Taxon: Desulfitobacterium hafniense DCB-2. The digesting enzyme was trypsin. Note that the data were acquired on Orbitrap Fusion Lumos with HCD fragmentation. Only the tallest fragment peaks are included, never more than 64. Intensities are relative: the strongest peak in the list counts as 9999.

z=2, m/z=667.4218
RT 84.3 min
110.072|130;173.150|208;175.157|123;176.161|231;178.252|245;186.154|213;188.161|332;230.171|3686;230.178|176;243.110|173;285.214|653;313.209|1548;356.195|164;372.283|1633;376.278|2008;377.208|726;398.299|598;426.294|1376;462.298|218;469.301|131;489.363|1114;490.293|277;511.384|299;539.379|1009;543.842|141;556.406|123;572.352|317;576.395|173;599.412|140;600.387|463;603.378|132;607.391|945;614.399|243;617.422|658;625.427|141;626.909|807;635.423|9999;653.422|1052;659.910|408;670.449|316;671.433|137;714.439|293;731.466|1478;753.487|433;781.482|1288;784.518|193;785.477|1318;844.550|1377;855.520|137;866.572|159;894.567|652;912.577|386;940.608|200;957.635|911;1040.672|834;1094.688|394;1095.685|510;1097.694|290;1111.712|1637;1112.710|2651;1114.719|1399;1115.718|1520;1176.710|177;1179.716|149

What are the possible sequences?
[+229.1629]-M[+15.9949]ILNQLK[+229.1629]
Estimated probability: 99%

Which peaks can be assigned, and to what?
m/z 376.278: y1
m/z 489.363: y2
m/z 617.422: y3
m/z 731.466: y4
m/z 844.550: y5
m/z 957.635: y6
m/z 377.208: b1
m/z 490.293: b2
m/z 603.378: b3
m/z 599.412: y3-H2O
m/z 714.439: y4-NH3
m/z 940.608: y6-NH3
m/z 426.294: b2-CH4SO
m/z 539.379: b3-CH4SO
m/z 653.422: b4-CH4SO
m/z 781.482: b5-CH4SO
m/z 894.567: b6-CH4SO
m/z 462.298: a2
m/z 635.423: parent-CH4SO++
m/z 230.171: whole tag

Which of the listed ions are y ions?
y1, y2, y3, y4, y5 and y6.

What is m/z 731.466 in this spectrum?
Ion y4 is the peak at m/z 731.466: the last 4 residues (NQLK), charge 1+.

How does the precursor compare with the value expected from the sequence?
Theoretical m/z = 667.4175, thus error = +6.4 ppm.